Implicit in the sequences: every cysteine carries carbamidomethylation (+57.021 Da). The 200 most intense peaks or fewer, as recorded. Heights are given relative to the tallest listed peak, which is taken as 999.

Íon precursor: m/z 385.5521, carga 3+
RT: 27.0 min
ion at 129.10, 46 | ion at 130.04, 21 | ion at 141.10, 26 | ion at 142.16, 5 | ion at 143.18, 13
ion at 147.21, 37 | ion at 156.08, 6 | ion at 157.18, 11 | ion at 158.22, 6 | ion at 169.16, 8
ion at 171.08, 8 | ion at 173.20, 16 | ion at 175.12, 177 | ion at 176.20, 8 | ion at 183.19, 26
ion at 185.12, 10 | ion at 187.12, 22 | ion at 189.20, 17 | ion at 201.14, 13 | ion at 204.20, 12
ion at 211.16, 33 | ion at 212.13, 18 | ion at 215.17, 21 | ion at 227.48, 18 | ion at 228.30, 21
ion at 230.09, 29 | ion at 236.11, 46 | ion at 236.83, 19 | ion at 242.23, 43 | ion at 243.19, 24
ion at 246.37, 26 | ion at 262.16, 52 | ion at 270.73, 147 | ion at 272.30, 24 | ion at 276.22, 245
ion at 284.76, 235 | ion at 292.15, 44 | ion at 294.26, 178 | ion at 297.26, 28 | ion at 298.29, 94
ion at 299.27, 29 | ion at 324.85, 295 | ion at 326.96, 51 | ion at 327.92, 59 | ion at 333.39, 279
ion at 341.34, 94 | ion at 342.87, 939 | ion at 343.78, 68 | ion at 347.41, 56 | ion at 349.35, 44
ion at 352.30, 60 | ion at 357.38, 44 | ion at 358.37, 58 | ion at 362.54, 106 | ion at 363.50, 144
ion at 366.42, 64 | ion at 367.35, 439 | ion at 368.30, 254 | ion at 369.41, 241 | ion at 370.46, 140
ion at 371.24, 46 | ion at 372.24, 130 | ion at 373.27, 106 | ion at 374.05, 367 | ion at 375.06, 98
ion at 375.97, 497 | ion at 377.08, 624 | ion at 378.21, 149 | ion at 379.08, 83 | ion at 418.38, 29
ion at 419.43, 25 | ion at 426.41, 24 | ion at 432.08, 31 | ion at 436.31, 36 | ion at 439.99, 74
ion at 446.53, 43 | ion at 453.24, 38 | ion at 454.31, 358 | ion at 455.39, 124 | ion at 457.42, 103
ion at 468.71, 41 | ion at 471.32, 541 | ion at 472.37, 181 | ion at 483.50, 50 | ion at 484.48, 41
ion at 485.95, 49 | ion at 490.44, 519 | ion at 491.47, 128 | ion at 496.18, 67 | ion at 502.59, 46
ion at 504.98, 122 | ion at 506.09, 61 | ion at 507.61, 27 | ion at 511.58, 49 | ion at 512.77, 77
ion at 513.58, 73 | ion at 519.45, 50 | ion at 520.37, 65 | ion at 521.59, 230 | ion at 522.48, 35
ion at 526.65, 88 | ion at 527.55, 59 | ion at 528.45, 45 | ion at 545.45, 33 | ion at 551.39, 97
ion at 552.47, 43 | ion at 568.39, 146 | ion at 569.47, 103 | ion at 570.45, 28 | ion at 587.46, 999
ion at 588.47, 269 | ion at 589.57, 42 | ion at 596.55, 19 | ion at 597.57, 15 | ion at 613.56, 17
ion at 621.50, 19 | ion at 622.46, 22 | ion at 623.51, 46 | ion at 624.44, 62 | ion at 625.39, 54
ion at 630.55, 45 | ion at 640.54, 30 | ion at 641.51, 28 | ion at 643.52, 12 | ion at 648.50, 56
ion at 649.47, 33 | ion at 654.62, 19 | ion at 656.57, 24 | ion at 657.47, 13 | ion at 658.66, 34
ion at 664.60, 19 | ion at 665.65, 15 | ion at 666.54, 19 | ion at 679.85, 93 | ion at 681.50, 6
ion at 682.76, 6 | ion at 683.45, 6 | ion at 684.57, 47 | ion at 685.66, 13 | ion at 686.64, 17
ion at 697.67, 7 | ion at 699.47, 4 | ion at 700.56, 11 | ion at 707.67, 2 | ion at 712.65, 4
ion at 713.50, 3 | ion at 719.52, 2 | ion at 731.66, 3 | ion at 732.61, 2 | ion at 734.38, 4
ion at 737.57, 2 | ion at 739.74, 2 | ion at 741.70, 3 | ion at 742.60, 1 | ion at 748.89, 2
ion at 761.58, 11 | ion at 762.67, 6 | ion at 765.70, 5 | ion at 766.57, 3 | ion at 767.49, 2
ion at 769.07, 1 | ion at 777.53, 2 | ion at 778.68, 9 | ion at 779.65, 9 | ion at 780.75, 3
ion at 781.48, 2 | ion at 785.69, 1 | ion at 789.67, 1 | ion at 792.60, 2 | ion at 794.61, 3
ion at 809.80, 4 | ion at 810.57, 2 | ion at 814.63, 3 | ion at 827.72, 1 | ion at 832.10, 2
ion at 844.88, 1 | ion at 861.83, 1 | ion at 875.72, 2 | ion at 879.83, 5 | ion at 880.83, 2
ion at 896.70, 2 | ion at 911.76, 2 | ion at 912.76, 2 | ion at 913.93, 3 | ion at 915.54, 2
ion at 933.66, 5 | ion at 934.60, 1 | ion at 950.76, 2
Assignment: LKDNPPITEK
Est. probability: 99%
Mods: none
Formula: C51H87N13O17
Calculated monoisotopic mass: 1153.6343 Da
Intensity explained: 47%
Neutral mass: 1153.634 Da
Specificity: one end was not made by the enzyme
Residues the ladder does not order: D3-N4
Fragment assignments:
y1+ 147.21
y2+ 276.22
y3+ 377.08
y4+ 490.44
y5+ 587.46
y5++ 294.26
y6++ 342.87
y8++ 457.42
y9++ 521.59
b2+ 242.23
b4+ 471.32
b5+ 568.39
b5++ 284.76
b6++ 333.39
b9++ 504.98
b4-NH3+ 454.31
b5-NH3+ 551.39
y3+ isotope 378.21
b4-NH3+ isotope 455.39
y4+ isotope 491.47
b5-NH3+ isotope 552.47
y5+ isotope 588.47

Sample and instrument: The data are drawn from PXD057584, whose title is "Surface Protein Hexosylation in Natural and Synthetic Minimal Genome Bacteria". The study covers Mycoplasmoides genitalium G37 and Mycoplasma mycoides subsp. capri str. GM12. Experimental condition: strain: JCVI-Syn3A; material: membrane-enriched cell fraction; genotype: synthetic minimal genome; medium: SP4 medium with 3 mg/mL maltose; time: stationary phase; extract: trypsin/Lys-C digest, C18 cleanup. The peptides result from digestion with trypsin. Tandem mass spectra were obtained on LTQ Orbitrap Velos Pro. The fragment scans are low resolution (about ±0.5 m/z).